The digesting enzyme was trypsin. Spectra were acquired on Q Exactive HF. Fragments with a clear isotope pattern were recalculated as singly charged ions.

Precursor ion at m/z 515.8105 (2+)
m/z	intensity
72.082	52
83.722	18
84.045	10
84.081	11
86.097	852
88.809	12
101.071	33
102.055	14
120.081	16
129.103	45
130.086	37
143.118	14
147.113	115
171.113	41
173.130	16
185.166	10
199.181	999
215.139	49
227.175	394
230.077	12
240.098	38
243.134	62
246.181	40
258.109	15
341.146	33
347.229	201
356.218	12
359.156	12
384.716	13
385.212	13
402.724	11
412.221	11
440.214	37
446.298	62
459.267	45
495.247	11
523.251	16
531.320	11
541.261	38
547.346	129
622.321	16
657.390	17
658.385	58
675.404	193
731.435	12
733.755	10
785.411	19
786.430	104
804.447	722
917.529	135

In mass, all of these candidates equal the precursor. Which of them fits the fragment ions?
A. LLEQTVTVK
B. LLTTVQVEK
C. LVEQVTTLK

A (LLEQTVTVK).

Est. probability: 99%
Peak identities: 147.113 is y1; 246.181 is y2; 347.229 is y3; 446.298 is y4; 547.346 is y5; 675.404 is y6; 804.447 is y7; 402.724 is y7^2; 917.529 is y8; 459.267 is y8^2; 227.175 is b2; 356.218 is b3; 129.103 is y1-H2O; 130.086 is y1-NH3; 215.139 is y4-NH3^2; 657.390 is y6-H2O; 786.430 is y7-H2O; 199.181 is a2; 240.098 is EQ-H2O internal; 243.134 is LE internal; 258.109 is EQ internal; 341.146 is EQT-H2O internal; 359.156 is EQT internal; 72.082 is Imm-V; 84.045 is Imm-E-H2O; 84.081 is Imm-K-NH3; 86.097 is Imm-L/I; 101.071 is Imm-Q; 102.055 is Imm-E